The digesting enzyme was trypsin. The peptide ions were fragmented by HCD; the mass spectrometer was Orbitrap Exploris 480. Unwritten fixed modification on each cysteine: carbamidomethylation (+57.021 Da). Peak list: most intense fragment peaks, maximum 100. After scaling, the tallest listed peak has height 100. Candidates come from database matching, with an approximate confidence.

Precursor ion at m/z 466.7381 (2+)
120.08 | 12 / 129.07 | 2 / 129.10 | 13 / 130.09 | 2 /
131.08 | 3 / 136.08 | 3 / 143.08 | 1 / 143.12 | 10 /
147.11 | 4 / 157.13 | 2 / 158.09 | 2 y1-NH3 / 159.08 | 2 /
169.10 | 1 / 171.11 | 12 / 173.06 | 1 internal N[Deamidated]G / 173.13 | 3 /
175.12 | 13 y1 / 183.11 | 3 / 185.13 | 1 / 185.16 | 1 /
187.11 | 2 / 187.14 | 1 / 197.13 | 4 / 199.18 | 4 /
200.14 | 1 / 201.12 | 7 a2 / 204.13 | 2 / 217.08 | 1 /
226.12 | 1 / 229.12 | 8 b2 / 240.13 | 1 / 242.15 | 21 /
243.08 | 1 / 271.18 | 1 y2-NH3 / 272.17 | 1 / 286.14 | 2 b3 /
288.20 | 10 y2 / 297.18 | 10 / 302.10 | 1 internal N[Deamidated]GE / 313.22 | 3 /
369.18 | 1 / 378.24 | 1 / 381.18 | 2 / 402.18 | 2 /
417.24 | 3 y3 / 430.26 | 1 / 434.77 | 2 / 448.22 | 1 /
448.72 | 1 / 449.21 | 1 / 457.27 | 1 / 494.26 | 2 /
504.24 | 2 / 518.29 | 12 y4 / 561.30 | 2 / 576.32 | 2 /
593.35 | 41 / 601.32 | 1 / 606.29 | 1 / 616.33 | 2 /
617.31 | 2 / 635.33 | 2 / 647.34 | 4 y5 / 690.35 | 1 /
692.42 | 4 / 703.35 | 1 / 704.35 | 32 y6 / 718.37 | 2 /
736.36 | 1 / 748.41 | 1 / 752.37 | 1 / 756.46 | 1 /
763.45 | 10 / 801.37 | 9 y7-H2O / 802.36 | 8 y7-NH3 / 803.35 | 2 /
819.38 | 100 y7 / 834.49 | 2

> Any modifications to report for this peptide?
Affirmative: deamidation on N2.

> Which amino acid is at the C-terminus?
Arginine, i.e. R.

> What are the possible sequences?
IN[Deamidated]GETELR, near certain, 99%

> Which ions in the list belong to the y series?
y1, y2, y3, y4, y5, y6 and y7.